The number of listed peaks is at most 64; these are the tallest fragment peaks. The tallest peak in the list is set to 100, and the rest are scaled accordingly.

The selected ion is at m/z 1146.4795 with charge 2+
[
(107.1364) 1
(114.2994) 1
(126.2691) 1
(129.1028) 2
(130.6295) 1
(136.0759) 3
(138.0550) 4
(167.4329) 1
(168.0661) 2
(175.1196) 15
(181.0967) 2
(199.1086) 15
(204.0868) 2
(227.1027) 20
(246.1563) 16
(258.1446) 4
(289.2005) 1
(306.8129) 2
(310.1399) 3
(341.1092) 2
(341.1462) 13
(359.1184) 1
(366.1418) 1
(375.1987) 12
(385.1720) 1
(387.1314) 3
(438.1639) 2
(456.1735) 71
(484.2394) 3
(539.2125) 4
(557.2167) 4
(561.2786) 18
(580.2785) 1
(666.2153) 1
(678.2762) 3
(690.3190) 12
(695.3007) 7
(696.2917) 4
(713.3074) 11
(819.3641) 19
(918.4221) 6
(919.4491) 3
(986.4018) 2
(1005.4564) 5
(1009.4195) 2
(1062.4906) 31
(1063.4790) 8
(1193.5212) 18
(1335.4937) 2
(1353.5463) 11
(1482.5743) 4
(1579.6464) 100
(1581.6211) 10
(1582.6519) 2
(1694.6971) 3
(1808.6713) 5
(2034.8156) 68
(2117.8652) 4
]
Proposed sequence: VGTPENDPEC[+57.0215]MGSVEEWEAR
Chance of being right: 0.99
Calculated monoisotopic mass: 2290.9471 Da; Protein: Present in the outer mitochondrial membrane proteome 10 (Tb11.01.4740, Q382L8); Residues: 457-476; Observed mass: 2290.944 Da
Ions assigned:
| m/z | ion |
|---|---|
| 1579.6464 | y13 |
| 456.1735 | int PEND |
| 2034.8156 | y17 |
| 1062.4906 | y9 |
| 227.1027 | int PE |
| 819.3641 | y6 |
| 1193.5212 | y10 |
| 561.2786 | y4 |
| 246.1563 | y2 |
| 175.1196 | y1 |
| 199.1086 | int TP |
| 341.1462 | int PEN |
| 690.3190 | y5 |
| 375.1987 | y3 |
| 1353.5463 | y11 |
| 713.3074 | b7 |
| 695.3007 | b7-H2O |
| 918.4221 | y7 |
| 1005.4564 | y8 |
| 2117.8652 | b19 |
| 696.2917 | b7-NH3 |
| 258.1446 | b3 |
| 1482.5743 | y12 |
| 1694.6971 | y14 |
| 387.1314 | int PEC[+57.0215] |
| 484.2394 | b5 |
| 181.0967 | int TP-H2O |
| 341.1092 | int END-H2O |
| 129.1028 | a2 |
| 359.1184 | int END |
| 385.1720 | int GTPE |
| 580.2785 | b6-H2O |

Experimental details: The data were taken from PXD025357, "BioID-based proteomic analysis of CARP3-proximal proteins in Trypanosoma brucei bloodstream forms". In terms of species, the sample is from Trypanosoma brucei. Sample details: material: cells; time: bloodstream form. Protein cleavage by trypsin. MS used: Q Exactive. The peak lists were processed by MaxQuant, which moves fragments of known charge to their 1+ m/z.